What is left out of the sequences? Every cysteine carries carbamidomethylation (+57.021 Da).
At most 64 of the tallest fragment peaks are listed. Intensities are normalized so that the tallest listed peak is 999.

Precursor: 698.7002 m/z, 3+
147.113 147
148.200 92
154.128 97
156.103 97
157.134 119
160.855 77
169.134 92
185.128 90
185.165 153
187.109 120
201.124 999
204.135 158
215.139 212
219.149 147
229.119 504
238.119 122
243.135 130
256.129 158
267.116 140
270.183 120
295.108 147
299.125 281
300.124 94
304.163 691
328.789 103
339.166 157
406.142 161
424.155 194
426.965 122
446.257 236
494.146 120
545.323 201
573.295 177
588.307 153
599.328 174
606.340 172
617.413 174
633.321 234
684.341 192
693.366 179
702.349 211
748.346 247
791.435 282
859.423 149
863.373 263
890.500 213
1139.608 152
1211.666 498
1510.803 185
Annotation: 147.113 [y1 +K]; 204.135 [y2 +G]; 446.257 [y4 +LE]; 791.435 [y7 +VM[+15.9949]V]; 890.500 [y8 +V]; 229.119 [b2 +DL]; 187.109 [y2-17]; 201.124 [a2]; 406.142 [internal EFM[+15.9949]-18]; 424.155 [internal EFM[+15.9949]]
Call: DLIEFM[+15.9949]VSGPVVVM[+15.9949]VLEGK
Assignment confidence: 0.90
Runners-up: none in contention
Molecular formula: C94H156N20O29S2; Error: -0.0 ppm; Backbone bonds with an ion: 6 of 18; Precursor neutral mass: 2093.079 Da

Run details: The sample: organism: Helicobacter pylori. Proteolysis was carried out with trypsin.